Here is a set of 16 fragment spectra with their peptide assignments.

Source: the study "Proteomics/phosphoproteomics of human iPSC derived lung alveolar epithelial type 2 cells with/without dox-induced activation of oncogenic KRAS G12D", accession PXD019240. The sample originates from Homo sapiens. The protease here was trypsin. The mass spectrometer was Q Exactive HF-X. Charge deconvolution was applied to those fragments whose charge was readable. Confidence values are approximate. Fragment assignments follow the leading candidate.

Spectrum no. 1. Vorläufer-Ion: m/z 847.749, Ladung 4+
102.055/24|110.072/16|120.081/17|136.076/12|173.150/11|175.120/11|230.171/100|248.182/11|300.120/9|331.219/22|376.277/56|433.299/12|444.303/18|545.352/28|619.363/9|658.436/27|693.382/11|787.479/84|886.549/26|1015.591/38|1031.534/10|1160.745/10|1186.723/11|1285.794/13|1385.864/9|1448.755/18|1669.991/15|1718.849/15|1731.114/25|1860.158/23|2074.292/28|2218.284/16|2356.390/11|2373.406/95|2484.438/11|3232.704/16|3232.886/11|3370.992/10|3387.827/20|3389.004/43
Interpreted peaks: 376.277 is y1, 619.363 is y3, 1160.745 is y6, 1731.114 is y9, 1860.158 is y10, 2074.292 is y12, 2373.406 is y15, 331.219 is b1, 444.303 is b2, 545.352 is b3, 658.436 is b4, 787.479 is b5, 886.549 is b6, 1015.591 is b7, 2356.390 is y15-NH3, 2484.438 is y16-H2O, 300.120 is int(PSD), 102.055 is imm(E), 230.171 is whole tag
Candidate: [TMT6plex]-TITLEVEPSDTIENVK[TMT6plex]AK[TMT6plex]IQDK[TMT6plex] (prob. 99%)

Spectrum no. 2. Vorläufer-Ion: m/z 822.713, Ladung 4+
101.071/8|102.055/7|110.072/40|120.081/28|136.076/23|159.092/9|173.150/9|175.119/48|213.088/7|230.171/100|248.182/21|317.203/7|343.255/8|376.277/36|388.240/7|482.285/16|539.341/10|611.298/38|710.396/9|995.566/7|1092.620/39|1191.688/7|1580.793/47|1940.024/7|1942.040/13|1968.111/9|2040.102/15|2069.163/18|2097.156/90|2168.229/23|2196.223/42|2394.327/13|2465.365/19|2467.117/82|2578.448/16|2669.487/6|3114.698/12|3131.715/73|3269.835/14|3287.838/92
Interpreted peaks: 175.119 is y1, 482.285 is y4, 710.396 is y6, 995.566 is y9, 1092.620 is y10, 1191.688 is y11, 317.203 is b1, 388.240 is b2, 1968.111 is b11, 2097.156 is b12, 2196.223 is b13, 2394.327 is b15, 2465.365 is b16, 2578.448 is b17, 2069.163 is a12, 2168.229 is a13, 3287.838 is prec, 102.055 is imm(E), 110.072 is imm(H), 120.081 is imm(F), 230.171 is whole tag
Candidate: [TMT6plex]-SALEEFSK[TMT6plex]MK[TMT6plex]EEVPTALVEAHVR (prob. 99%)

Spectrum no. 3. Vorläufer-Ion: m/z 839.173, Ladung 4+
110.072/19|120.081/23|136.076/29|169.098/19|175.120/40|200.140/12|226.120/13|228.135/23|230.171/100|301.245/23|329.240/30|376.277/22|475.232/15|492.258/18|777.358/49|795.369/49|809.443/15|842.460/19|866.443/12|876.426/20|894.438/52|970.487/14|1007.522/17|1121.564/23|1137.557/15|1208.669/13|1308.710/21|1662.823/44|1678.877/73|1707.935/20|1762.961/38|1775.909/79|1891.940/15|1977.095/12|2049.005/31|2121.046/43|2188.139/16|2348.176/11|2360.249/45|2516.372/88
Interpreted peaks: 175.120 is y1, 492.258 is y4, 1137.557 is y9, 1662.823 is y14, 1775.909 is y15, 2049.005 is y18, 795.369 is b6, 894.438 is b7, 1007.522 is b8, 1121.564 is b9, 475.232 is y4-NH3, 777.358 is b6-H2O, 876.426 is b7-H2O, 866.443 is a7, 200.140 is int(LN-CO), 228.135 is int(LN), 120.081 is imm(F), 136.076 is imm(Y), 230.171 is whole tag
Candidate: [TMT6plex]-FGGC[Carbamidomethyl]GSVLNIASADLPNTGRPFQC[Carbamidomethyl]IPGYR (prob. 90%)

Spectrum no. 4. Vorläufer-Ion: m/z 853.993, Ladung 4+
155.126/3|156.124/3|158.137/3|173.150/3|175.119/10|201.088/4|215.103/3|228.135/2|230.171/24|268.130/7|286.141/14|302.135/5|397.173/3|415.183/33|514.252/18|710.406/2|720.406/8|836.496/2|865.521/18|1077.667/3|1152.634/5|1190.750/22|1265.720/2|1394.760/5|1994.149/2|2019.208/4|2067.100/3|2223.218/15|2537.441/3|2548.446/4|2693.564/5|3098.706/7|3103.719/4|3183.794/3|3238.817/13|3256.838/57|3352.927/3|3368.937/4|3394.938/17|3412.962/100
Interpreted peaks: 175.119 is y1, 720.406 is y6, 1077.667 is y7, 1190.750 is y8, 710.406 is y10^2, 2019.208 is y13, 2548.446 is y18, 865.521 is b3, 1152.634 is b6, 1265.720 is b7, 1394.760 is b8, 1994.149 is b11, 2223.218 is b13, 2693.564 is b15, 3412.962 is prec, 230.171 is whole tag
Candidate: [TMT6plex]-YK[TMT6plex]DGTELELK[TMT6plex]ENDIK[TMT6plex]PLTSFR (prob. 90%)

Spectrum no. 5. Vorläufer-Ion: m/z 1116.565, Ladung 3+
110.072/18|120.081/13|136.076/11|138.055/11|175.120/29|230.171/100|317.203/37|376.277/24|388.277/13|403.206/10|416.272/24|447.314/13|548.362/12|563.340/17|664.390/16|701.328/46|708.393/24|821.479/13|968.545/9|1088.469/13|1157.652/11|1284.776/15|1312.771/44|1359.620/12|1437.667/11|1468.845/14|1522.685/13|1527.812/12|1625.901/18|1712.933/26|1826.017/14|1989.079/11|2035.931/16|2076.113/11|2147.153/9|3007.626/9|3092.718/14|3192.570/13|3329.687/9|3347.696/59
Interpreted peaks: 175.120 is y1, 701.328 is y5, 1088.469 is y9, 1359.620 is y12, 1522.685 is y13, 2035.931 is y18, 317.203 is b1, 416.272 is b2, 563.340 is b3, 664.390 is b4, 1312.771 is b8, 1625.901 is b11, 1712.933 is b12, 1826.017 is b13, 1989.079 is b14, 2076.113 is b15, 2147.153 is b16, 388.277 is a2, 1284.776 is a8, 3347.696 is prec, 120.081 is imm(F), 136.076 is imm(Y), 230.171 is whole tag
Candidate: [TMT6plex]-SVFTAYGK[TMT6plex]PSESIYSALSANDYFSER (prob. 99%)

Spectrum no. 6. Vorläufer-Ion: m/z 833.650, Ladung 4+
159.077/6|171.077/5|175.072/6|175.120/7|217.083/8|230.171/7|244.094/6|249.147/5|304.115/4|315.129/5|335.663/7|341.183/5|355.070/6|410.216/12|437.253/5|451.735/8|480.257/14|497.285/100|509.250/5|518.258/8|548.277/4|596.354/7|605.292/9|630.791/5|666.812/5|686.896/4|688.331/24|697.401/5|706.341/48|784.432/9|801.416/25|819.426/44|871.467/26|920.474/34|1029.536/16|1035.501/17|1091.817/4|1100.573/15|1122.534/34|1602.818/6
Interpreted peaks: 175.120 is y1, 497.285 is y5, 249.147 is y5^2, 596.354 is y6, 697.401 is y7, 784.432 is y8, 871.467 is y9, 1029.536 is y11, 1100.573 is y12, 518.258 is b3, 605.292 is b4, 706.341 is b5, 819.426 is b6, 920.474 is b7, 1035.501 is b8, 1122.534 is b9, 480.257 is y5-NH3, 688.331 is b5-H2O, 801.416 is b6-H2O, 159.077 is int(SA), 175.072 is int(SS), 217.083 is int(TD), 304.115 is int(TDS), 230.171 is whole tag
Candidate: [TMT6plex]-AGC[Carbamidomethyl]STITDSSSAASTSSSSSAVASASSTVPPGAR (prob. 90%)

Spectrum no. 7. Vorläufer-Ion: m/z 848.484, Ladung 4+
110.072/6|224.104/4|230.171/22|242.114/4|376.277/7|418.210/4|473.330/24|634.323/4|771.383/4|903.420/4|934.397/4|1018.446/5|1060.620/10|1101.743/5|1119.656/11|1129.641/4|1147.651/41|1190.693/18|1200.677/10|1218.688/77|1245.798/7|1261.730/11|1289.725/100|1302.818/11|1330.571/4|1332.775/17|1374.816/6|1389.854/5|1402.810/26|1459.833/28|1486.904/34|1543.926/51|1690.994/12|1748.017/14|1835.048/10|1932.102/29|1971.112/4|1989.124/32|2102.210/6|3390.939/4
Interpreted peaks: 376.277 is y1, 473.330 is y2, 1101.743 is y6, 1245.798 is y8, 1302.818 is y9, 1389.854 is y10, 1486.904 is y11, 1543.926 is y12, 1690.994 is y13, 1748.017 is y14, 1835.048 is y15, 1932.102 is y16, 1989.124 is y17, 2102.210 is y18, 1060.620 is b8, 1147.651 is b9, 1218.688 is b10, 1289.725 is b11, 1402.810 is b12, 1459.833 is b13, 1971.112 is y17-H2O, 1129.641 is b9-H2O, 1200.677 is b10-H2O, 1119.656 is a9, 1190.693 is a10, 1261.730 is a11, 1374.816 is a12, 3390.939 is prec, 224.104 is int(GPS-H2O), 242.114 is int(GPS), 230.171 is whole tag
Candidate: [TMT6plex]-K[TMT6plex]ASGSGGGSAALGPSGFGPSGGSGTK[TMT6plex]LPK[TMT6plex] (prob. 99%)

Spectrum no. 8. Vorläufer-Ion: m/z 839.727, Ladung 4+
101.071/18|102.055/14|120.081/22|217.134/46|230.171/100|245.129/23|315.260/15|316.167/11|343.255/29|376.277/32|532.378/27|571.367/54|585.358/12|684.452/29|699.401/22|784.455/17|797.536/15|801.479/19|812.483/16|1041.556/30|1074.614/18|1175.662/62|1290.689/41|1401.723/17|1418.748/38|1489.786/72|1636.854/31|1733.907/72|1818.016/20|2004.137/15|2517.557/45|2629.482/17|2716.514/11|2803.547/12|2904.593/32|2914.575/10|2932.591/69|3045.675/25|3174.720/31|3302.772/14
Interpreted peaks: 376.277 is y1, 2004.137 is y14, 343.255 is b1, 585.358 is b3, 699.401 is b4, 812.483 is b5, 1041.556 is b7, 315.260 is a1, 101.071 is imm(Q), 102.055 is imm(E), 120.081 is imm(F), 230.171 is whole tag
Candidate: [TMT6plex]-LNQNLNDVLVGLEK[TMT6plex]QHGSNTFTVK[TMT6plex] (prob. 90%)

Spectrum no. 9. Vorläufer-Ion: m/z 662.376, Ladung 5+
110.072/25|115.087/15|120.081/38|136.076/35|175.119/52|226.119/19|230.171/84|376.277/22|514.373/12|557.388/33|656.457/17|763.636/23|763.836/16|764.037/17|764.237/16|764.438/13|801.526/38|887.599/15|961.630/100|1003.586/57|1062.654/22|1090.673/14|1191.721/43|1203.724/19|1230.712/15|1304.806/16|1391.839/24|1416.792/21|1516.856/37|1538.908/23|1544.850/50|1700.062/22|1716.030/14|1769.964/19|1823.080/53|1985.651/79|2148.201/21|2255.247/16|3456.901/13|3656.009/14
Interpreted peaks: 376.277 is y1, 961.630 is y4, 1090.673 is y5, 1191.721 is y6, 1304.806 is y7, 1391.839 is y8, 1538.908 is y9, 557.388 is b3, 656.457 is b4, 1062.654 is b7, 1416.792 is b10, 1544.850 is b11, 1769.964 is b13, 1516.856 is a11, 226.119 is int(QP), 120.081 is imm(F), 136.076 is imm(Y), 230.171 is whole tag
Candidate: [TMT6plex]-TILVYSRPPC[Carbamidomethyl]QPQFSLTEPMK[TMT6plex]K[TMT6plex] (prob. 99%)

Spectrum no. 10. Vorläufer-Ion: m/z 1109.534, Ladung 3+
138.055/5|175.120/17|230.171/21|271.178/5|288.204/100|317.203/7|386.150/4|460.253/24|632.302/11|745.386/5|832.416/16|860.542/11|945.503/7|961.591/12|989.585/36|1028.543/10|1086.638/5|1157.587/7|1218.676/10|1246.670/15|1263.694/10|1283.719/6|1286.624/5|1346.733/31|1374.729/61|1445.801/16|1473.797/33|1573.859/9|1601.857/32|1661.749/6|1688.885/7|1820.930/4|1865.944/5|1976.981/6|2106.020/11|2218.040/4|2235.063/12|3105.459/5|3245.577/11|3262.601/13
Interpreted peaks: 175.120 is y1, 288.204 is y2, 460.253 is y4, 632.302 is y6, 745.386 is y7, 832.416 is y8, 945.503 is y9, 317.203 is b1, 860.542 is b3, 989.585 is b4, 1086.638 is b5, 1246.670 is b6, 1374.729 is b7, 1473.797 is b8, 1601.857 is b9, 1688.885 is b10, 1976.981 is b12, 2106.020 is b13, 2235.063 is b14, 271.178 is y2-NH3, 1028.543 is y10-CH4SO, 1157.587 is y11-CH4SO, 1286.624 is y12-CH4SO, 1661.749 is y15-CH4SO, 2218.040 is b14-NH3, 961.591 is a4, 1218.676 is a6, 1346.733 is a7, 1445.801 is a8, 1573.859 is a9, 386.150 is int(PC[Carbamidomethyl]Q), 230.171 is whole tag
Candidate: [TMT6plex]-SWK[TMT6plex]EPC[Carbamidomethyl]QVQSC[Carbamidomethyl]QEEM[Oxidation]ISLGDGDIR (prob. 99%)

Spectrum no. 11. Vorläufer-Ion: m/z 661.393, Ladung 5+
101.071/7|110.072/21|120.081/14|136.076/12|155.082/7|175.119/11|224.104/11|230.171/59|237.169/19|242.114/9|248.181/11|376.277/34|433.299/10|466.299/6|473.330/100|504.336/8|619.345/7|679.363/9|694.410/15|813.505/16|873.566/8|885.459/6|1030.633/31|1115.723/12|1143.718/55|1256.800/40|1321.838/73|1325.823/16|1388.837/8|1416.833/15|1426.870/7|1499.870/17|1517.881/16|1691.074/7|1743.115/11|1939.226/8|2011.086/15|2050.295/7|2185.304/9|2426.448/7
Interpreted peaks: 376.277 is y1, 473.330 is y2, 237.169 is y2^2, 813.505 is y6, 1030.633 is b6, 1143.718 is b7, 1256.800 is b8, 1416.833 is b9, 1517.881 is b10, 1499.870 is b10-H2O, 2185.304 is b14-CH4SO, 2426.448 is b16-CH4SO, 1115.723 is a7, 1388.837 is a9, 155.082 is int(PG), 224.104 is int(PGS-H2O), 242.114 is int(PGS), 619.345 is int(M[Oxidation]NK[TMT6plex]), 101.071 is imm(Q), 230.171 is whole tag
Candidate: [TMT6plex]-GLK[TMT6plex]DGTILC[Carbamidomethyl]TLM[Oxidation]NK[TMT6plex]LQPGSVPK[TMT6plex] (prob. 90%)

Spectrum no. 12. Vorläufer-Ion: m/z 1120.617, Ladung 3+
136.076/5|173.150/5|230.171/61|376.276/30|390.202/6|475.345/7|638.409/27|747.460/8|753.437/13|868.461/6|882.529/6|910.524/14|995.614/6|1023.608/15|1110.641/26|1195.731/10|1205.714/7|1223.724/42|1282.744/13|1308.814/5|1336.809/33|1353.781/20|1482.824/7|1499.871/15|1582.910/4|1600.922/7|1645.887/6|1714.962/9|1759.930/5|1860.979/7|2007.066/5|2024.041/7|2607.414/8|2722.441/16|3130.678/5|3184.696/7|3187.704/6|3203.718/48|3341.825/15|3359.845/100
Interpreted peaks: 376.276 is y1, 475.345 is y2, 638.409 is y3, 753.437 is y4, 868.461 is y5, 1282.744 is y7, 1353.781 is y8, 1482.824 is y9, 1645.887 is y10, 1759.930 is y11, 1860.979 is y12, 2024.041 is y13, 390.202 is b1, 747.460 is b2, 910.524 is b3, 1023.608 is b4, 1110.641 is b5, 1223.724 is b6, 1336.809 is b7, 1499.871 is b8, 1600.922 is b9, 1714.962 is b10, 2007.066 is b12, 2607.414 is b16, 2722.441 is b17, 1205.714 is b6-H2O, 1582.910 is b9-H2O, 882.529 is a3, 995.614 is a4, 1195.731 is a6, 1308.814 is a7, 3359.845 is prec, 136.076 is imm(Y), 230.171 is whole tag
Candidate: [TMT6plex]-C[Carbamidomethyl]K[TMT6plex]YISLIYTNYEAGK[TMT6plex]DDYVK[TMT6plex] (prob. 99%)

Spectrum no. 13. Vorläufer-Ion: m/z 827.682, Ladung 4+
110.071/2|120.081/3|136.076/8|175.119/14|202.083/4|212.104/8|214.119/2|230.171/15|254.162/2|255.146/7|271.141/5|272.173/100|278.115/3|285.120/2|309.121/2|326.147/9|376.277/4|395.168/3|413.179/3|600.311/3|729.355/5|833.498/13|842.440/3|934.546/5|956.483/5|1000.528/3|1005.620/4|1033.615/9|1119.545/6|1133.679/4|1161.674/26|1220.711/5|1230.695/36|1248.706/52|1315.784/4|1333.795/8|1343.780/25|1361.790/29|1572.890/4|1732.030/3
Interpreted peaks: 175.119 is y1, 272.173 is y2, 600.311 is y5, 729.355 is y6, 842.440 is y7, 956.483 is y8, 1119.545 is y9, 833.498 is b3, 934.546 is b4, 1033.615 is b5, 1161.674 is b6, 1248.706 is b7, 1361.790 is b8, 1572.890 is b10, 254.162 is y2-H2O, 255.146 is y2-NH3, 1230.695 is b7-H2O, 1343.780 is b8-H2O, 1005.620 is a5, 1133.679 is a6, 1220.711 is a7, 1333.795 is a8, 202.083 is int(NS), 212.104 is int(PN), 214.119 is int(VN), 278.115 is int(YN), 326.147 is int(PNN), 413.179 is int(PNNS), 136.076 is imm(Y), 230.171 is whole tag
Candidate: [TMT6plex]-K[TMT6plex]MDTVQSIPNNSTNSLYNLEVNDPR (prob. 99%)

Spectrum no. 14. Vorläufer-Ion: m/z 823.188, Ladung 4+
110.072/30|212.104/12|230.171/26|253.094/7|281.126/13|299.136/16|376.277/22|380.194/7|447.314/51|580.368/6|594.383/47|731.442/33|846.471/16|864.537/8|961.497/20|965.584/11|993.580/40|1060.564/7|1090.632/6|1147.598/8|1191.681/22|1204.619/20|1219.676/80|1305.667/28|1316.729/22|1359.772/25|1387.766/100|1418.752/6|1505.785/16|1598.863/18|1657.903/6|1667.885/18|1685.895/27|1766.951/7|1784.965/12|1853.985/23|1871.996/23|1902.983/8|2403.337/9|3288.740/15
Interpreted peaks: 376.277 is y1, 447.314 is y2, 594.383 is y3, 731.442 is y4, 846.471 is y5, 961.497 is y6, 1060.564 is y7, 1147.598 is y8, 1204.619 is y9, 1305.667 is y10, 1418.752 is y11, 1505.785 is y12, 1902.983 is y16, 864.537 is b3, 993.580 is b4, 1090.632 is b5, 1219.676 is b6, 1316.729 is b7, 1387.766 is b8, 1598.863 is b10, 1685.895 is b11, 1784.965 is b12, 1871.996 is b13, 1667.885 is b11-H2O, 1766.951 is b12-H2O, 1853.985 is b13-H2O, 965.584 is a4, 1191.681 is a6, 1359.772 is a8, 1657.903 is a11, 212.104 is int(PN), 253.094 is int(DH), 281.126 is int(PNS-H2O), 299.136 is int(PNS), 380.194 is int(PAPN), 110.072 is imm(H), 230.171 is whole tag
Candidate: [TMT6plex]-NYK[TMT6plex]EPEPAPNSVSITGSVDDHFAK[TMT6plex] (prob. 99%)

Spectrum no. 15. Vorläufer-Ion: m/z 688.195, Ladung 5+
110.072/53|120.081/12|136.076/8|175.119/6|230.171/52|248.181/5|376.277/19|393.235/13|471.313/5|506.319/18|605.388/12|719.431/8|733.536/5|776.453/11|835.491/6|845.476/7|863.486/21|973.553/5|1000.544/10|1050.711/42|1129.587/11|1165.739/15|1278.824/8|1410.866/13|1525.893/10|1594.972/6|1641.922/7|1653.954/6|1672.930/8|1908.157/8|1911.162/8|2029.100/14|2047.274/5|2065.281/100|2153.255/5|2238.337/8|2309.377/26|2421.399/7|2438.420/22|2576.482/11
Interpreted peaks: 376.277 is y1, 733.536 is y2, 1050.711 is y5, 1165.739 is y6, 1278.824 is y7, 393.235 is b1, 506.319 is b2, 605.388 is b3, 719.431 is b4, 776.453 is b5, 863.486 is b6, 1000.544 is b7, 1129.587 is b8, 845.476 is b6-H2O, 835.491 is a6, 110.072 is imm(H), 120.081 is imm(F), 136.076 is imm(Y), 230.171 is whole tag
Candidate: [TMT6plex]-YIVNGSHEANK[TMT6plex]LQDMLDGFIK[TMT6plex]K[TMT6plex] (prob. 99%)

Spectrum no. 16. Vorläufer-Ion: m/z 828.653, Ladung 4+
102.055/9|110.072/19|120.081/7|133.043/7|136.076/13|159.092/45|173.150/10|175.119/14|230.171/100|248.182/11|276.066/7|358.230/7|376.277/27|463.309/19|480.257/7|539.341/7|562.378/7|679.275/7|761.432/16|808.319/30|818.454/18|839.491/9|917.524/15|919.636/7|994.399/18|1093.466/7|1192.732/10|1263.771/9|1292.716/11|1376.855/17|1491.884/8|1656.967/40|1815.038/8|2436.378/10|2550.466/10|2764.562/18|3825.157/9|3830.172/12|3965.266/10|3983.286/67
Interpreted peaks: 175.119 is y1, 480.257 is y4, 761.432 is y7, 818.454 is y8, 917.524 is y9, 1815.038 is y15, 679.275 is b3, 808.319 is b4, 994.399 is b5, 1093.466 is b6, 102.055 is imm(E), 133.043 is imm(C(cam)), 136.076 is imm(Y), 159.092 is imm(W), 230.171 is whole tag
Candidate: [TMT6plex]-C[Carbamidomethyl]C[Carbamidomethyl]EEWVC[Carbamidomethyl]DEPK[TMT6plex]DQTVVGPALAAYR (prob. 90%)